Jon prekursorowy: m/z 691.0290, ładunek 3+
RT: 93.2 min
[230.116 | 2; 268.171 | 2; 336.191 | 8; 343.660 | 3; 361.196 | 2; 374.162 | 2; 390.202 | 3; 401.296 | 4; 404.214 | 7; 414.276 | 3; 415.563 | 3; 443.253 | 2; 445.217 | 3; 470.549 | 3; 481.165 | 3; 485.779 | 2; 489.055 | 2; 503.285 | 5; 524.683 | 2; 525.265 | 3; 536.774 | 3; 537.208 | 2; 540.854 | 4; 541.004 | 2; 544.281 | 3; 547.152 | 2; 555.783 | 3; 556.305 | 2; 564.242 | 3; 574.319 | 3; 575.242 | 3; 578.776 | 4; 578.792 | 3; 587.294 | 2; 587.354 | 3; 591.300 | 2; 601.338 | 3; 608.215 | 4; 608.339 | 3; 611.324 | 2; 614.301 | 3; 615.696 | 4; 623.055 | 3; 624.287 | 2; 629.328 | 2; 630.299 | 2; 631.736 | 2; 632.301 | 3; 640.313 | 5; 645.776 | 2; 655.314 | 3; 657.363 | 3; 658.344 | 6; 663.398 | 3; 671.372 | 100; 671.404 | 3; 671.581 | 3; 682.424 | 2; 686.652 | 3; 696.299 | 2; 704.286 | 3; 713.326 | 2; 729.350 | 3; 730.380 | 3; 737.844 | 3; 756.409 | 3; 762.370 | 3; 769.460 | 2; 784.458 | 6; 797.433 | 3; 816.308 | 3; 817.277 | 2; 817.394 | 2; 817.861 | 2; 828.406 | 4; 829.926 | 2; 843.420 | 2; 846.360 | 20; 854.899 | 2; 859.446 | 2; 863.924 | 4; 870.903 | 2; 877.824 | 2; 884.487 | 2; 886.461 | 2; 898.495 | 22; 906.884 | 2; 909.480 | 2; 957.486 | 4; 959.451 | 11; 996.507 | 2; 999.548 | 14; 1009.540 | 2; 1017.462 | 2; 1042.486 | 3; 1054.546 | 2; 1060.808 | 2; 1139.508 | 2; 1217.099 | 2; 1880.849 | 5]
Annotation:
  404.21 y3
  503.29 y4
  574.32 y5
  671.37 y6
  336.19 y6++
  784.46 y7
  898.50 y8
  999.55 y9
  630.30 b5
  846.36 b7
  959.45 b8
  556.31 y5-H2O
  713.33 b6-H2O
  443.25 internal TDLL
  525.27 internal PAVQE
Best candidate: IDSQWTDLLTNIPAVQEK (0.99)
Chemical formula: C92H147N23O31
Monoisotopic mass: 2070.0633 Da
Precursor mass error: +0.9 ppm
Explained intensity: 47%
Cleavages seen: 10 of 17
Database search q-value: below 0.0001
Source protein: Nesprin-1 (SYNE1, Q8NF91)
Protein's organism: Homo sapiens

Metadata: Material from Homo sapiens was analysed. The sample: material: cerebral cortex; clinical group: chronic traumatic encephalopathy; extract: sarkosyl-insoluble fraction. Cleavage enzyme: trypsin. Note that the instrument was timsTOF Pro.